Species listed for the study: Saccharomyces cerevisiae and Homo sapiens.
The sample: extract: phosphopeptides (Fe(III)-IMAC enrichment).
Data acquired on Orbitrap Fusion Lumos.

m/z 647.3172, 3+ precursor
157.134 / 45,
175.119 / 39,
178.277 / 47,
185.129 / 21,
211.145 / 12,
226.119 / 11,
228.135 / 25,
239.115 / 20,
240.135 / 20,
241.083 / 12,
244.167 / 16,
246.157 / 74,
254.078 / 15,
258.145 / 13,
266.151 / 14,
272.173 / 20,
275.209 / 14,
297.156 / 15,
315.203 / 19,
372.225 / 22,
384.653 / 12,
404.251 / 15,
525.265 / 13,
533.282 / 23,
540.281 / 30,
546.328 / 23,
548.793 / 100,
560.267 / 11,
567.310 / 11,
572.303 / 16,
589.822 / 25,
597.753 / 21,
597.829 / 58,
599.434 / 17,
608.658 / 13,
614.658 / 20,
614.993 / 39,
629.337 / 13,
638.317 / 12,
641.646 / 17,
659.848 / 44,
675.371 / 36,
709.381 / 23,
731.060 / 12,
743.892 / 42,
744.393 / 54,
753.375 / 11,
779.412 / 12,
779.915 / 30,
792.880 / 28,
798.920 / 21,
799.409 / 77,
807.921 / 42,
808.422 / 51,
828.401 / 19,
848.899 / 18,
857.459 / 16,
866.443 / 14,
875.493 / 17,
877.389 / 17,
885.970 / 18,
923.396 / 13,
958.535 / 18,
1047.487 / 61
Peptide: AGVQS[Phospho]VGEKESLEAAKEK
Conf.: firm
Intensity explained: 30% | Cleavages seen: 8 of 17 | Precursor neutral mass: 1938.930 Da
Fragment assignments:
| m/z | ion |
|---|---|
| 744.393 | y(14)-H3PO4++ M+1 |
| 808.422 | y(15)-H3PO4++ M+1 |
| 659.848 | y(12)++ |
| 807.921 | y(15)-H3PO4++ |
| 743.892 | y(14)-H3PO4++ |
| 614.993 | p-H3PO4+++ M+1 |
| 675.371 | y(6)+ |
| 792.880 | y(14)++ |
| 228.135 | b(3)+ |
| 709.381 | y(13)++ |
| 546.328 | y(5)+ |
| 614.658 | p-H3PO4+++ |
| 885.970 | y(17)-H3PO4++ |
| 641.646 | p-NH3+++ |
| 875.493 | y(8)+ |
| 404.251 | y(3)+ |
| 258.145 | y(2)-H2O+ |